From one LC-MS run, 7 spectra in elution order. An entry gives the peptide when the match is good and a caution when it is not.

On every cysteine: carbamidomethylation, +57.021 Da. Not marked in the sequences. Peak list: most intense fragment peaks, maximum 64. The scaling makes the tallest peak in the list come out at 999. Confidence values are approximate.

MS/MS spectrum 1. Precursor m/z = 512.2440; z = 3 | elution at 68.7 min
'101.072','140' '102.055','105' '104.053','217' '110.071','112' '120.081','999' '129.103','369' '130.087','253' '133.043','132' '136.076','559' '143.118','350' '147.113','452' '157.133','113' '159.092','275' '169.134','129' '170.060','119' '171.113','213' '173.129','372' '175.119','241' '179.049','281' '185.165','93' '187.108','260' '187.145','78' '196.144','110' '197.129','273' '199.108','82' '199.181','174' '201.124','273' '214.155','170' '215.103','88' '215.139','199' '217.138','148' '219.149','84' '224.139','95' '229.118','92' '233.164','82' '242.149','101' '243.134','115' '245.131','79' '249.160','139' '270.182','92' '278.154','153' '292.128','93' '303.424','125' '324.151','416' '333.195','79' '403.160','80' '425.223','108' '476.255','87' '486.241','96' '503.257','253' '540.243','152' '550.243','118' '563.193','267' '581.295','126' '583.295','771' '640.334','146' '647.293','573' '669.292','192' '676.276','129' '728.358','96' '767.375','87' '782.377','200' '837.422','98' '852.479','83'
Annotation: {"Imm-E": 102.06, "Imm-M": 104.05, "a1": 133.04, "Imm-W": 159.09, "y1": 175.12, "y5^2+": 324.15, "y4-64": 486.24, "y4": 550.24, "b4": 563.19, "y5-64": 583.30, "y5": 647.29, "b5": 676.28}
First choice: CSWEILVPNM[Oxidation]NR
Match confidence: 0.90
Competing matches: none close
Share of listed intensity explained: 26%
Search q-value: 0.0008
From protein: Scavenger receptor cysteine-rich domain-containing protein DMBT1 (Dmbt1, Q60997)

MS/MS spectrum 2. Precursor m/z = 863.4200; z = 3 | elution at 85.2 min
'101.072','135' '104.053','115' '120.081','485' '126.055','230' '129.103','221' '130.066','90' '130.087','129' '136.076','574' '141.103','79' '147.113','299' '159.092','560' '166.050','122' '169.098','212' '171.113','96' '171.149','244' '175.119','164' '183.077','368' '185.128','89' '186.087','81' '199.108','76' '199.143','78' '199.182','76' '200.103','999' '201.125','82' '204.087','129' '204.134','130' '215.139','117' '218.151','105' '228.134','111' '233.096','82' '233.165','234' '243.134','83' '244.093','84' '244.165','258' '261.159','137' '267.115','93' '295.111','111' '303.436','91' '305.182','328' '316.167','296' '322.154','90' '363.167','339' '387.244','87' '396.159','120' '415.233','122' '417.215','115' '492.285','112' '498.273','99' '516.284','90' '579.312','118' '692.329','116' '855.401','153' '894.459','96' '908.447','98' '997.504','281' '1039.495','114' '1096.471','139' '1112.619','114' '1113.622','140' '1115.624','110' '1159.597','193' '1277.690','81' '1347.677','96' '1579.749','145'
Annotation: {"Imm-Q": 101.07, "Imm-M": 104.05, "Imm-F": 120.08, "y1-18": 129.10, "y1-17": 130.09, "Imm-Y": 136.08, "int(PA-28)": 141.10, "y1": 147.11, "int(PA)": 169.10, "int(TP-28)": 171.11, "b2-17": 183.08, "int(TP)": 199.11, "b2": 200.10, "int(VT)": 201.13, "y2": 204.13, "int(TL)": 215.14, "int(MT)": 233.10, "int(YM-28)": 267.12, "int(YM)": 295.11, "y3": 305.18, "int(PAF)": 316.17, "b3": 363.17, "int(YMT)": 396.16, "int(PAFV)": 415.23, "int(TPAF)": 417.22, "int(PAFVT)": 516.28, "y18^2+": 997.50, "y10": 1159.60, "y12": 1347.68, "y14": 1579.75}
First choice: AQYMTPAFVTMTSPCHFTLVTGK
Match confidence: 0.90
Competing matches: none close
Share of listed intensity explained: 58%
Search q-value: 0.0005
From protein: Ectonucleotide pyrophosphatase/phosphodiesterase family member 7 (Enpp7, Q3TIW9)

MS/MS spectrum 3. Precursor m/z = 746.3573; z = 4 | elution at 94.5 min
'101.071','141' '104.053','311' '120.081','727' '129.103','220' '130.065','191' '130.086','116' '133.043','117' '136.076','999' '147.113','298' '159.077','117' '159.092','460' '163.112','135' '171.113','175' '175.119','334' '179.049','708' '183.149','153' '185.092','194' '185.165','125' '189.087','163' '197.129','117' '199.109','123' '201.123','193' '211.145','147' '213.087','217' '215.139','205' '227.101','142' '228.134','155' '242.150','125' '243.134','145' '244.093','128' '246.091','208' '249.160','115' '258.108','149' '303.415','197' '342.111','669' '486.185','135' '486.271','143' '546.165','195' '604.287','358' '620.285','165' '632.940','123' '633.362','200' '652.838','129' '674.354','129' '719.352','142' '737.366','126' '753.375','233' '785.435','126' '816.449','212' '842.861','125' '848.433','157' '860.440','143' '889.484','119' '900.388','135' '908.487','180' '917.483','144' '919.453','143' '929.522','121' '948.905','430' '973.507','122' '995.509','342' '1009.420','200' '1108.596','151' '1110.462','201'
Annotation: {"Imm-Q": 101.07, "Imm-F": 120.08, "Imm-C(cam)": 133.04, "Imm-Y": 136.08, "Imm-W": 159.09, "y1": 175.12, "b2": 189.09, "int(PDSAD)": 486.19, "int(PIFQ)": 486.27, "y17^3+": 632.94, "b6": 674.35, "int(PIFQWL)": 785.44, "y15^2+": 842.86, "b7": 860.44, "y16^2+": 900.39, "y17^2+": 948.91, "b8": 973.51, "y8": 1009.42, "y9": 1110.46}
First choice: TSPIFQWLIPDSADTTVTSTHCAYDR
Match confidence: 0.90
Competing matches: none close
Share of listed intensity explained: 36%
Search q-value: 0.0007
From protein: Deoxyribonuclease-1 (Dnase1, P49183)

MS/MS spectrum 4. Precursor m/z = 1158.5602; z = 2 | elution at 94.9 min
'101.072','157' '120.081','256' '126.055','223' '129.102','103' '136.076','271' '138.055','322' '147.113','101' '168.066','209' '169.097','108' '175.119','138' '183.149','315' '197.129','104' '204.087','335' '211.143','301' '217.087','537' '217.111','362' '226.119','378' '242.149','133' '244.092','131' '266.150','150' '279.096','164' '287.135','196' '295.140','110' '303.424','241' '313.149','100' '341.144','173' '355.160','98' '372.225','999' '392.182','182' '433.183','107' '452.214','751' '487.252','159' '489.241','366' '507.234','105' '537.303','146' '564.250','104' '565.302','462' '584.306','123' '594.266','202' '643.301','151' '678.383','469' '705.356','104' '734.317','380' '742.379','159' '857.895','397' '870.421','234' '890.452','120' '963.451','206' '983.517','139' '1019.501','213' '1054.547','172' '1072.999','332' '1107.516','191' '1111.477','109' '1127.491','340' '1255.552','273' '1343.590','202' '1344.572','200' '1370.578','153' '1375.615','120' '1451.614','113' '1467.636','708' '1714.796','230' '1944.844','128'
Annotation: {"Imm-Q": 101.07, "Imm-F": 120.08, "y1-18": 129.10, "Imm-Y": 136.08, "y1": 147.11, "b2": 279.10, "int(DPQ)": 341.14, "y3": 372.23, "b3": 392.18, "y4": 487.25, "b5-18": 584.31, "y6": 705.36, "y15^2+": 857.90, "y10": 1107.52, "y12": 1375.62, "y15": 1714.80}
First choice: YDLPIPLEHMGMVDAFDPQK
Match confidence: 0.99
Competing matches: none close
Share of listed intensity explained: 24%
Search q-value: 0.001

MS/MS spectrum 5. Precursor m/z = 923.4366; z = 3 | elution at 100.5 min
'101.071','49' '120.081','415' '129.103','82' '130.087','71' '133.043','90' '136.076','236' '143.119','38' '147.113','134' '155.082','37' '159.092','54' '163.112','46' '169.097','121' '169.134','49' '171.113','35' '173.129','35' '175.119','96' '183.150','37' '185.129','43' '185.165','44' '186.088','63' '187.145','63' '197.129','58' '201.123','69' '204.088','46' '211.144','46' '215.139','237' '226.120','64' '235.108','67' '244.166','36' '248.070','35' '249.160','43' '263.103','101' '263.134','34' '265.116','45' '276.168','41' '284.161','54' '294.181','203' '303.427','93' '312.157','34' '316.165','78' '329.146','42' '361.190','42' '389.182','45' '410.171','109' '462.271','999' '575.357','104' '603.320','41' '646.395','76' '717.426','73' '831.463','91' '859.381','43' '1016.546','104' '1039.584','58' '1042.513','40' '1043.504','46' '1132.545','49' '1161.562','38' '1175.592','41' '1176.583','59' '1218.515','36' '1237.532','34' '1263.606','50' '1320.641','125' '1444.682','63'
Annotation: {"Imm-Q": 101.07, "Imm-F": 120.08, "y1-18": 129.10, "y1-17": 130.09, "Imm-C(cam)": 133.04, "Imm-Y": 136.08, "y1": 147.11, "int(PA)": 169.10, "int(LP-28)": 183.15, "int(AL)": 185.13, "int(GQ)": 186.09, "int(LP)": 211.14, "a2": 235.11, "int(SC)": 248.07, "b2": 263.10, "int(TY)": 265.12, "y2": 294.18, "int(PAF)": 316.17, "b3": 410.17, "y4": 462.27, "y5": 575.36, "y6": 646.40, "y7": 717.43, "y8": 831.46, "y10": 1016.55, "y11": 1176.58, "b10-18": 1218.52, "y12": 1263.61, "y13": 1320.64}
First choice: FDFMGTCTYLLVGSCGQNAALPAFK
Match confidence: 0.99
Competing matches: none close
Share of listed intensity explained: 66%
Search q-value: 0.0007
From protein: Mucin-2 (Fcgbp, E9Q9C6)

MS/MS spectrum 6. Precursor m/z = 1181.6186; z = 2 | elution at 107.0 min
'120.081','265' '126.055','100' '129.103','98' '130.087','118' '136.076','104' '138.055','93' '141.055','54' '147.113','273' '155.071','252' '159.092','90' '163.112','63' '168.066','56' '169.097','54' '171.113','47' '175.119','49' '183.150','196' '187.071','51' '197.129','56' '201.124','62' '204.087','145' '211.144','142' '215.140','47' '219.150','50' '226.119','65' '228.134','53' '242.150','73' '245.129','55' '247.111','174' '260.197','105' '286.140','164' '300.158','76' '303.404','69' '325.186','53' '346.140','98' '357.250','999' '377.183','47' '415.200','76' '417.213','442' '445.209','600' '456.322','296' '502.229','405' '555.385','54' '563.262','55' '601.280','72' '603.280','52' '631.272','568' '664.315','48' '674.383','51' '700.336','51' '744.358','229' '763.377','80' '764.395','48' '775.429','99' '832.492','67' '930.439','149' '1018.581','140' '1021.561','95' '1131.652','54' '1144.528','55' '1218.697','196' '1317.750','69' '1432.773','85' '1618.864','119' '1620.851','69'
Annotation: {"Imm-F": 120.08, "y1-18": 129.10, "y1-17": 130.09, "Imm-Y": 136.08, "y1": 147.11, "Imm-W": 159.09, "int(PI-28)": 183.15, "int(GE)": 187.07, "int(VP)": 197.13, "int(SL)": 201.12, "int(PI)": 211.14, "y2": 260.20, "int(VGE)": 286.14, "int(GEI)": 300.16, "b3": 346.14, "y3": 357.25, "int(NYV)": 377.18, "int(IWD)": 415.20, "a4": 417.21, "b4": 445.21, "y4": 456.32, "b5": 502.23, "y5": 555.39, "int(WNYV)": 563.26, "a6": 603.28, "b6": 631.27, "b7": 744.36, "y7": 832.49, "b8": 930.44, "y8": 1018.58, "y9": 1131.65, "b10": 1144.53, "y10": 1218.70, "y11": 1317.75, "y12": 1432.77, "y13": 1618.86}
First choice: [Gln->pyro-Glu]-QSFVGEIWDVSLWNYVVPIK
Match confidence: 0.99
Competing matches: none close
Share of listed intensity explained: 75%
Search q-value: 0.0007
From protein: Pentraxin family member (Mptx2, D3YYJ7)

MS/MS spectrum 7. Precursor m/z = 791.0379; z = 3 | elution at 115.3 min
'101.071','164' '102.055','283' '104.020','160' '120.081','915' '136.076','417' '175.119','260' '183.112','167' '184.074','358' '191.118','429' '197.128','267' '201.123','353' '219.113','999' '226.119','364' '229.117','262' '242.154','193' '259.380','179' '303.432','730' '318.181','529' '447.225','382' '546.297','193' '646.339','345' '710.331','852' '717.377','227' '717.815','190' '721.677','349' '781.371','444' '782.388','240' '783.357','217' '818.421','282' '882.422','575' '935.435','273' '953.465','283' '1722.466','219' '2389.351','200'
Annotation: {"Imm-E": 102.06, "Imm-F": 120.08, "y1": 175.12, "int(TV-18)": 183.11, "a2": 191.12, "int(TV)": 201.12, "b2": 219.11, "int(VE)": 229.12, "b3": 318.18, "b4": 447.23, "b5": 546.30, "y6-64": 646.34, "y6": 710.33, "y7-64": 717.38, "y7": 781.37, "y16-17^2+": 783.36, "y8-64": 818.42, "y8": 882.42, "y9-18": 935.44, "y9": 953.47}
First choice: AFVEVNEEGTEAAAATAGMM[Oxidation]TVR
Match confidence: 0.50
Competing matches: AFVEVNEEGTEAAAATAGM[Oxidation]MTVR (confidence 0.40)
These differ only in where the modification sits.

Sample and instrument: Species in the dataset: Homo sapiens and Mus musculus. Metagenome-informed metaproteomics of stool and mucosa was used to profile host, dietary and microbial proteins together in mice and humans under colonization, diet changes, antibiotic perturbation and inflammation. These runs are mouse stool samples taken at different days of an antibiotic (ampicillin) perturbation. Enzyme: trypsin. Ion dissociation was performed by HCD.